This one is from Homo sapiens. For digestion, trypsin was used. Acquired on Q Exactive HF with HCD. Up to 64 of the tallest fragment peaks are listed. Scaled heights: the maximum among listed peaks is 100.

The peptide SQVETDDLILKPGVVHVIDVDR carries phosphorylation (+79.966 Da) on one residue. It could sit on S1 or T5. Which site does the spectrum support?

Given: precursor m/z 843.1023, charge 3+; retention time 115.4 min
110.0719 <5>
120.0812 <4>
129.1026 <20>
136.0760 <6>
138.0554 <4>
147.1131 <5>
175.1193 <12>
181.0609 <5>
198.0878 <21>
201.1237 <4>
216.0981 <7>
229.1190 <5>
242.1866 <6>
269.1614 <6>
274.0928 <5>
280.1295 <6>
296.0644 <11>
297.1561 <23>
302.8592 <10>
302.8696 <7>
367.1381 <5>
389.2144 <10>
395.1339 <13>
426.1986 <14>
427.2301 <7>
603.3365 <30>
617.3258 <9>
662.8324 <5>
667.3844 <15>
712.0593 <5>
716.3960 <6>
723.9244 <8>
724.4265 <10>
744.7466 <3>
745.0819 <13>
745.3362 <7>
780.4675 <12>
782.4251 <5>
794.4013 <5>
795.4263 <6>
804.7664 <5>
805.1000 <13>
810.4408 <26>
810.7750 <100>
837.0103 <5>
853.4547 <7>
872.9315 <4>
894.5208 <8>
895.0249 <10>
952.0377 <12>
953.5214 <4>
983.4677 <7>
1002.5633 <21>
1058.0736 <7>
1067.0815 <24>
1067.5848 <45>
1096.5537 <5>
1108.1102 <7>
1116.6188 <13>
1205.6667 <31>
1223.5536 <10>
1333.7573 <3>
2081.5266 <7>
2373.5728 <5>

The modification is assigned to S1: S(+79.97)QVETDDLILKPGVVHVIDVDR. A modification at S1 accounts for b3 at 395.1339, y18(2+) at 1002.5633 and y19(2+) at 1067.0815, whereas one at T5 does not.

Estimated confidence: 99%
Fragment assignments: 110.0719 = imm(H) | 175.1193 = y1 | 198.0878 = b2-H3PO4 | 201.1237 = int. VE-CO | 229.1190 = int. VE | 242.1866 = int. LK | 296.0644 = b2 | 297.1561 = b3-H3PO4 | 367.1381 = a3 | 389.2144 = y3 | 395.1339 = b3 | 426.1986 = b4-H3PO4 | 427.2301 = y7(2+) | 603.3365 = y11(2+) | 617.3258 = y5 | 667.3844 = y12(2+) | 716.3960 = y6 | 723.9244 = y13(2+) | 724.4265 = y13(2+)+i | 744.7466 = y20(3+) | 780.4675 = y14(2+) | 810.4408 = p-H3PO4(3+) | 837.0103 = y15(2+) | 853.4547 = y7 | 894.5208 = y16(2+) | 895.0249 = y16(2+)+i | 952.0377 = y17(2+) | 983.4677 = b9-H3PO4 | 1002.5633 = y18(2+) | 1058.0736 = y19-H2O(2+) | 1067.0815 = y19(2+) | 1067.5848 = y19(2+)+i | 1096.5537 = b10-H3PO4 | 1108.1102 = y20-NH3(2+) | 1116.6188 = y20(2+) | 1205.6667 = y11 | 1333.7573 = y12